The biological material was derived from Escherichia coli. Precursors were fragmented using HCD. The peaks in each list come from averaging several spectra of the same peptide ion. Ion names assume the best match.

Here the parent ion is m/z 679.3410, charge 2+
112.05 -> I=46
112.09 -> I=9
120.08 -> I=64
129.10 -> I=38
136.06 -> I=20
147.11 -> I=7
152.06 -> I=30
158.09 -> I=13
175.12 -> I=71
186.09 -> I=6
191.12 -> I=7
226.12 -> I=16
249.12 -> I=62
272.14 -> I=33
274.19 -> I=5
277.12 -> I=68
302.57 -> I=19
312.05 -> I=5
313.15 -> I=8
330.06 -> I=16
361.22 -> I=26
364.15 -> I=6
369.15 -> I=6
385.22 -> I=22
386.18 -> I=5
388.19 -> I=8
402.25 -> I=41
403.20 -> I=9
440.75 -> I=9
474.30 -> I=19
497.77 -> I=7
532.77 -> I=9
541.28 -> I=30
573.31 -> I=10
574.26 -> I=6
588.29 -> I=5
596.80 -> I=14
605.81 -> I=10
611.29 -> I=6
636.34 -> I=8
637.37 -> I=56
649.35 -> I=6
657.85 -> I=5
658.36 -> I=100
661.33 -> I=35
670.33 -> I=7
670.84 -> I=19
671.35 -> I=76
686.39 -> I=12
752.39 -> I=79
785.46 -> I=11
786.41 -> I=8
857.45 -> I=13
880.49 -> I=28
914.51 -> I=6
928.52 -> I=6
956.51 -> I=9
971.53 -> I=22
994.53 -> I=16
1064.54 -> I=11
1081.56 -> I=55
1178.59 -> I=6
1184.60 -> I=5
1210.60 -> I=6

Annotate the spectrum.
y1 +R at 175.12; y2 +V at 274.19; y3 +S at 361.22; y4 +I at 474.30; y5 +Y at 637.37; y6 +D at 752.39; y7 +K at 880.49; y7^2+ at 440.75; y8 +N at 994.53; y8^2+ at 497.77; y9 +S at 1081.56; y9^2+ at 541.28; y10 +E at 1210.60; y10^2+ at 605.81; b2 +FE at 277.12; b3 +S at 364.15; y1-17 at 158.09; y9-17 at 1064.54; y9-17^2+ at 532.77; y10-18^2+ at 596.80; a2 at 249.12; prec-18^2+ at 670.33; Imm-R-17 at 112.09; Imm-F at 120.08

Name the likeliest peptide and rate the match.
FESNKDYISVR (almost certain, 99%)

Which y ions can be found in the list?
y1, y2, y3, y4, y5, y6, y7, y8, y9 and y10.

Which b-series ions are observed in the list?
b2 and b3.